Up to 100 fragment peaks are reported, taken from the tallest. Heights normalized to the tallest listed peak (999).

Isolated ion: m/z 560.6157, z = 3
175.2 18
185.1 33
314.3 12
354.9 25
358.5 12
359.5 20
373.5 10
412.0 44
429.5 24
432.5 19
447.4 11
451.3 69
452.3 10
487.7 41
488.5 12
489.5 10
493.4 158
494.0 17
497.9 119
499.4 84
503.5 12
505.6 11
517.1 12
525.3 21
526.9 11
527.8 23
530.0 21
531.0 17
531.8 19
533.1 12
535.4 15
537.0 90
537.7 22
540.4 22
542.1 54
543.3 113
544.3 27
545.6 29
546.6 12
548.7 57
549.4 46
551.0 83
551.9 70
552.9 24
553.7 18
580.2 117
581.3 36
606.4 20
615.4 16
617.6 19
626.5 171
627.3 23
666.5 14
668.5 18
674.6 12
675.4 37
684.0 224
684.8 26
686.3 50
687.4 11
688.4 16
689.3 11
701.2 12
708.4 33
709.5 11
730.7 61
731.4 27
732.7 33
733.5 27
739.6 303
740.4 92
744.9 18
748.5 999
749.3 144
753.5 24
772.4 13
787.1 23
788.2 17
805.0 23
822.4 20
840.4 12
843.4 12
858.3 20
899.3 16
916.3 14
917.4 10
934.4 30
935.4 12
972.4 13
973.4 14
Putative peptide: AIEDKETANKEFER (99%)
Elemental formula: C71H114N20O27
Precursor error: +5.4 ppm
Matched intensity: 60%
Cleavages seen: 9 of 13
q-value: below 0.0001
Protein: Uncharacterized protein (BEMITA_LOCUS10834, A0A9P0AFZ0)
Order taken from the database: K5-E6, T7-N9, F12-E13
Peak assignments: {"y12++": 748.5, "y12-H2O++": 739.6, "y11++": 684.0, "y10++": 626.5, "y12-H2O+++": 493.4, "y8++": 497.9, "y4+": 580.2, "y13+++": 537.0, "y12+++": 499.4, "b10++": 551.0, "y3+": 451.3, "b6+": 686.3, "y4+ isotope": 581.3, "b2+": 185.1, "y5+": 708.4, "b13++": 753.5, "y13++": 805.0, "y5+ isotope": 709.5, "b6+ isotope": 687.4, "y3+ isotope": 452.3}

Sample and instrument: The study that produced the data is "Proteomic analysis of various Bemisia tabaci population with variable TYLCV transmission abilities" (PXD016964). Sample: Bemisia tabaci. Conditions of this sample: material: whole adult insects; medium: cotton seedlings. The digesting enzyme was trypsin. Run on LTQ Orbitrap Velos. Expect fragment mass errors of up to 0.5 m/z.